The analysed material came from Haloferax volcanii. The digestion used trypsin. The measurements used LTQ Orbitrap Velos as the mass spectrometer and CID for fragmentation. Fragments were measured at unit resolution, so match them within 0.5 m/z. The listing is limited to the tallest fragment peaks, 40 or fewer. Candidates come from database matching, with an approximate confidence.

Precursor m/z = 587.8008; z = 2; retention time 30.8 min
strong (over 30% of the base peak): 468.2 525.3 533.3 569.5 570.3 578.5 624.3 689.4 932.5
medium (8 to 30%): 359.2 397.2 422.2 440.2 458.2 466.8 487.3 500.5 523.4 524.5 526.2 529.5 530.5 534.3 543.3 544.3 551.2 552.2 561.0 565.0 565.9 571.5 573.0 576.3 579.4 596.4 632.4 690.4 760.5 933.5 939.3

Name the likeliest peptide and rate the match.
{"ELDGAGVSEVAK": "99%"}

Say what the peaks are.
b4-H2O at 397.2; a5 at 458.2; y10++ at 466.8; b5-H2O at 468.2; y11++ at 523.4; b6-H2O at 525.3; b6-H2O 13C at 526.2; y5 at 533.3; y5 13C at 534.3; b6 at 543.3; precursor-H2O++ at 578.5; b7-H2O at 624.3; y6 at 632.4; y7 at 689.4; y7 13C at 690.4; y8 at 760.5; y10 at 932.5; y10 13C at 933.5